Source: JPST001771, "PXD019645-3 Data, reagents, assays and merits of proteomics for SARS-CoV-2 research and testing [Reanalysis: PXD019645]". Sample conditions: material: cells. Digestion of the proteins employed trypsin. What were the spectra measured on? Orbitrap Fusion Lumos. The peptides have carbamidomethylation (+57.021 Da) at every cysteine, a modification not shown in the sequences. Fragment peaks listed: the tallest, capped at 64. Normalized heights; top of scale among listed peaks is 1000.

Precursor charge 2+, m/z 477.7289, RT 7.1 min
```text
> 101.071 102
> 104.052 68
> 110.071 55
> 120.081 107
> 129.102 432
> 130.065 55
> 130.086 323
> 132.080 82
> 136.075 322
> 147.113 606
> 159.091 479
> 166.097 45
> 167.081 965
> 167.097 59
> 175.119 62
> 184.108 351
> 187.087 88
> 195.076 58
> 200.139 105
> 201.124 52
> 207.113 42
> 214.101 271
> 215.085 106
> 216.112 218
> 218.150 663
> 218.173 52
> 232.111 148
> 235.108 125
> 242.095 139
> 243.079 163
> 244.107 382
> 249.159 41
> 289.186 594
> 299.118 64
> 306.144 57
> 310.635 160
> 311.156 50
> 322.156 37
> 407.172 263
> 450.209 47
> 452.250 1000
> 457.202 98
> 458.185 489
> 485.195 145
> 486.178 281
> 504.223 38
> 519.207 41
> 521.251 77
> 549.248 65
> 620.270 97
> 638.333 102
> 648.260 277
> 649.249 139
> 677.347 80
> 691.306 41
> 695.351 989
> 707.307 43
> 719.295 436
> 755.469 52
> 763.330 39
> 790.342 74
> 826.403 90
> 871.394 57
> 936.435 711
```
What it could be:
1. QMGWYAAK, probability 0.99
Modified residues: none | Explained intensity: 65% | Bonds covered: 6 of 7 | Residues the ladder does not order: Q1-M2
Peak identities: 101.071 -> a1 | 104.052 -> imm(M) | 129.102 -> y1-H2O | 130.086 -> y1-NH3 | 136.075 -> imm(Y) | 147.113 -> y1 | 159.091 -> imm(W) | 200.139 -> y2-H2O | 201.124 -> y2-NH3 | 207.113 -> int. YA-CO | 216.112 -> int. GW-CO | 218.150 -> y2 | 232.111 -> a2 | 235.108 -> int. YA | 242.095 -> b2-H2O | 243.079 -> b2-NH3 | 244.107 -> int. GW | 289.186 -> y3 | 299.118 -> b3-H2O | 306.144 -> int. YAA | 311.156 -> y5-NH3^2 | 407.172 -> int. GWY | 452.250 -> y4 | 485.195 -> b4-H2O | 486.178 -> b4-NH3 | 638.333 -> y5 | 648.260 -> b5-H2O | 649.249 -> b5-NH3 | 695.351 -> y6 | 719.295 -> b6-H2O